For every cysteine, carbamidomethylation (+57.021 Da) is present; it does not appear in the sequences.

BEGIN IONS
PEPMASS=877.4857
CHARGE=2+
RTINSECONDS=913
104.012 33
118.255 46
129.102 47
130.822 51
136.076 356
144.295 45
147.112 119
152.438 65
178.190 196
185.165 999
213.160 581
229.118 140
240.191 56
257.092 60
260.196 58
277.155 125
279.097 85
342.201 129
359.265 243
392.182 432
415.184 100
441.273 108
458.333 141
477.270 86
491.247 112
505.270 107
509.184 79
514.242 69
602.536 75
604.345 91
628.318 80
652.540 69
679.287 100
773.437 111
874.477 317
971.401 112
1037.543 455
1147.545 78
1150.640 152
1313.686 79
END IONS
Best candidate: VILDYLYTDEAVVIK
Certainty: confident, 99%
Monoisotopic mass: 1752.9550 Da; Error: +1.1 ppm; Intensity explained: 77%; Neutral mass: 1752.957 Da; Residues the ladder does not order: V1-I2, L3-D4, D9-A11
Assigned peaks: 147.11 y1 | 260.20 y2 | 359.27 y3 | 458.33 y4 | 773.44 y7 | 874.48 y8 | 1037.54 y9 | 1150.64 y10 | 1313.69 y11 | 213.16 b2 | 441.27 b4 | 604.35 b5 | 129.10 y1-18 | 185.17 a2 | 229.12 int. LD | 277.16 int. YL | 279.10 int. DY | 342.20 int. ILD | 392.18 int. LDY | 415.18 int. DEAV | 509.18 int. YTDE | 136.08 imm Y

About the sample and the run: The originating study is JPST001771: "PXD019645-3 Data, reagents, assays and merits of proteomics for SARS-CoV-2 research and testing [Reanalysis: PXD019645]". Experimental condition: material: cells. Digest: trypsin. Tandem mass spectra were obtained on Orbitrap Fusion Lumos.